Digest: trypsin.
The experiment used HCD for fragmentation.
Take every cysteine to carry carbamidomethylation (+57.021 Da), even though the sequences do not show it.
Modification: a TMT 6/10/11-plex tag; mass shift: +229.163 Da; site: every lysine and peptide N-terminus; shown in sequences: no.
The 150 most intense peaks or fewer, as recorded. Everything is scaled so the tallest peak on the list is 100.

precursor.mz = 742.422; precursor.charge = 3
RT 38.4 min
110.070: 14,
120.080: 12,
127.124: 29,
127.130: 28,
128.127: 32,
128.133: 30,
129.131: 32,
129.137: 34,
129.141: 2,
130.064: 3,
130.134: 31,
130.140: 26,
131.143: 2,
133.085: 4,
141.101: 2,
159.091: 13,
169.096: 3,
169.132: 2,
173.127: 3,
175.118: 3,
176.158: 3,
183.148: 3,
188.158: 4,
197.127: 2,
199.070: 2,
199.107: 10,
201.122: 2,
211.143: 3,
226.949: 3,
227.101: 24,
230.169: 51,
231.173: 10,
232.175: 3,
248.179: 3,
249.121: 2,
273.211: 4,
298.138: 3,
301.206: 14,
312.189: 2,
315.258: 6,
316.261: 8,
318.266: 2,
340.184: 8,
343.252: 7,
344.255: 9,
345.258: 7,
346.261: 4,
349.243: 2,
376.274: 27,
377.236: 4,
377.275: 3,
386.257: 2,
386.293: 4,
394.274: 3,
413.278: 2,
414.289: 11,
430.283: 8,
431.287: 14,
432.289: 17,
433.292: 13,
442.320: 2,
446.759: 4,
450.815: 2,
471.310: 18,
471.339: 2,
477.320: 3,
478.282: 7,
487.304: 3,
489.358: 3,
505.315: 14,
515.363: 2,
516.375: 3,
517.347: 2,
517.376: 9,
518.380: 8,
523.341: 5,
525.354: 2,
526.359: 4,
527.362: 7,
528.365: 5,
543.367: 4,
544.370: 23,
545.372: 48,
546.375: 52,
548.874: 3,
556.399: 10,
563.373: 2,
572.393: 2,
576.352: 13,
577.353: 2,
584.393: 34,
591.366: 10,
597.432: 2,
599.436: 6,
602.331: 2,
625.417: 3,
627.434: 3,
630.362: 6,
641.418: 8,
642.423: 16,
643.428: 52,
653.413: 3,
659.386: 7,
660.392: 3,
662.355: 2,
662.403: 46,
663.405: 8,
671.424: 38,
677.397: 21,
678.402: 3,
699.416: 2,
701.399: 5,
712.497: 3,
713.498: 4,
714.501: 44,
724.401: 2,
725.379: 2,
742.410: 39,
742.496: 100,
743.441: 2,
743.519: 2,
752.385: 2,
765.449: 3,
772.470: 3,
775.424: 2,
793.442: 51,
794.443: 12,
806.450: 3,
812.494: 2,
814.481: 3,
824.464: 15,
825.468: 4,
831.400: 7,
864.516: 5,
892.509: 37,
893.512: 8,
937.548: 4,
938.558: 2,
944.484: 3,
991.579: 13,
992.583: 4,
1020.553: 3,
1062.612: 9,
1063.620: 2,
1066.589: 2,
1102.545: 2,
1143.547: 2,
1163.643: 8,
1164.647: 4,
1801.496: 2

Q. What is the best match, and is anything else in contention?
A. FTIAMVVAPELFTAEK
Assignment confidence: 0.99
Other possibilities: none found

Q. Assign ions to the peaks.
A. 376.274 y1, 505.315 y2, 576.352 y3, 677.397 y4, 824.464 y5, 937.548 y6, 1066.589 y7, 1163.643 y8, 377.236 b1, 478.282 b2, 591.366 b3, 662.403 b4, 793.442 b5, 892.509 b6, 991.579 b7, 1062.612 b8, 487.304 y2-H2O, 659.386 y4-H2O, 806.450 y5-H2O, 775.424 b5-H2O, 349.243 a1, 563.373 a3, 765.449 a5, 864.516 a6, 298.138 internal APE, 340.184 internal PEL, 120.080 imm. F, 230.169 cleaved tag, 127.124 tag reporter, 127.130 tag reporter, 128.127 tag reporter, 128.133 tag reporter, 129.131 tag reporter, 129.137 tag reporter, 129.141 tag reporter, 130.134 tag reporter, 130.140 tag reporter, 131.143 tag reporter, 231.173 cleaved tag iso1, 232.175 cleaved tag iso2, 377.275 y1 iso1, 577.353 y3 iso1, 660.392 y4-H2O iso1, 663.405 b4 iso1, 678.402 y4 iso1, 794.443 b5 iso1, 825.468 y5 iso1, 893.512 b6 iso1, 938.558 y6 iso1, 992.583 b7 iso1, 1063.620 b8 iso1, 1164.647 y8 iso1

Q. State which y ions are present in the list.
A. y1, y2, y3, y4, y5, y6, y7 and y8.

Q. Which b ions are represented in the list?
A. b1, b2, b3, b4, b5, b6, b7 and b8.